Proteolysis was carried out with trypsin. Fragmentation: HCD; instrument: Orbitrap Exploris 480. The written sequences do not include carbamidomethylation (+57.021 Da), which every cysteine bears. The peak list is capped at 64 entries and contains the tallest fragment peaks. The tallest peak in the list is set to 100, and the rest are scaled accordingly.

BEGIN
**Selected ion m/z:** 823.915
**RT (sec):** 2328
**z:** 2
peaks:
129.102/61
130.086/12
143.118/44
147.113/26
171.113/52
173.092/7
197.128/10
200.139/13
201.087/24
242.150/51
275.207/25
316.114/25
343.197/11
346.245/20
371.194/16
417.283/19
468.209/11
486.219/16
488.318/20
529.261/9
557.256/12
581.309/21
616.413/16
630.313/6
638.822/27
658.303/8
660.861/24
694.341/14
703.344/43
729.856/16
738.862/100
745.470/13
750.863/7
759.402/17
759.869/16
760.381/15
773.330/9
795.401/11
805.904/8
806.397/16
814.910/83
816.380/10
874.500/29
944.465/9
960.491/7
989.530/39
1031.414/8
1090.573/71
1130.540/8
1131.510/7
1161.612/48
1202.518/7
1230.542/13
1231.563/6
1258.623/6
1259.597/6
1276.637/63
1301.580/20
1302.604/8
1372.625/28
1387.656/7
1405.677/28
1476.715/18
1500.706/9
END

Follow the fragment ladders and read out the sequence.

Precursor at m/z 823.915 and 2+, hence neutral mass 1645.815 Da.

For the y series, read from the C-terminus and start from water plus a proton (19.018):
y1 147.113: +128.095 = K
y2 275.207: +128.094 = K
y3 346.245: +71.038 = A
y4 417.283: +71.038 = A
y5 488.318: +71.035 = A
y6 616.413: +128.095 = K
y8 874.500: +258.087 = a mass that would fit E + E
y9 989.530: +115.030 = D
y10 1090.573: +101.043 = T
y11 1161.612: +71.039 = A
y12 1276.637: +115.025 = D
y13 1405.677: +129.040 = E
y14 1476.715: +71.038 = A
Beyond the last y ion, up to the whole peptide (MH+): 170.11 = possibly A + V, or G + L/I

Stepping through the b ions from the N-terminus, beginning from a proton (1.007):
b2 171.113: +170.106 = possibly A + V, or G + L/I
b3 242.150: +71.037 = A
b4 371.194: +129.044 = E
b5 486.219: +115.025 = D
b6 557.256: +71.037 = A
b7 658.303: +101.047 = T
b8 773.330: +115.027 = D
b10 1031.414: +258.084 = a mass that would fit E + E
b12 1230.542: +199.128 = possibly A + K
b13 1301.580: +71.038 = A
b14 1372.625: +71.045 = A
b15 1500.706: +128.081 = K
How far from the last b ion to MH+ minus water? 128.11 = K

Reading, N- to C-terminus: [170.106 Da]AEDATD[258.084 Da]KAAAKK (unresolved stretches are given as masses).

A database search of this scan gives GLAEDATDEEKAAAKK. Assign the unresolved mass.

- GL: calculated 170.106, observed 170.106
- EE: calculated 258.085, observed 258.084
Whole peptide: calculated 1645.816 Da, measured 1645.815.

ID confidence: 0.99
Fragment assignments:
| m/z | ion |
|---|---|
| 738.862 | y14++ |
| 814.910 | precursor-H2O++ |
| 1090.573 | y10+ |
| 1276.637 | y12+ |
| 129.102 | y1-H2O+ |
| 171.113 | b2+ |
| 242.150 | b3+ |
| 1161.612 | y11+ |
| 143.118 | a2+ |
| 703.344 | y13++ |
| 989.530 | y9+ |
| 874.500 | y8+ |
| 1405.677 | y13+ |
| 1372.625 | b14+ |
| 638.822 | y12++ |
| 147.113 | y1+ |
| 275.207 | y2+ |
| 316.114 | int(AED) |
| 201.087 | int(AE) |
| 581.309 | y11++ |
| 488.318 | y5+ |
| 346.245 | y3+ |
| 1301.580 | b13+ |
| 417.283 | y4+ |
| 1476.715 | y14+ |
| 729.856 | y14-H2O++ |
| 616.413 | y6+ |
| 486.219 | b5+ |
| 371.194 | b4+ |
| 694.341 | y13-H2O++ |
| 1230.542 | b12+ |
| 200.139 | int(KA) |
| 130.086 | y1-NH3+ |
| 557.256 | b6+ |
| 343.197 | a4+ |
| 795.401 | y15++ |
| 468.209 | b5-H2O+ |
| 773.330 | b8+ |
| 1500.706 | b15+ |
| 529.261 | a6+ |
| 1031.414 | b10+ |
| 658.303 | b7+ |
| 173.092 | int(AT) |
| 750.863 | b15++ |
| 1387.656 | y13-H2O+ |
| 630.313 | y12-NH3++ |
| 1258.623 | y12-H2O+ |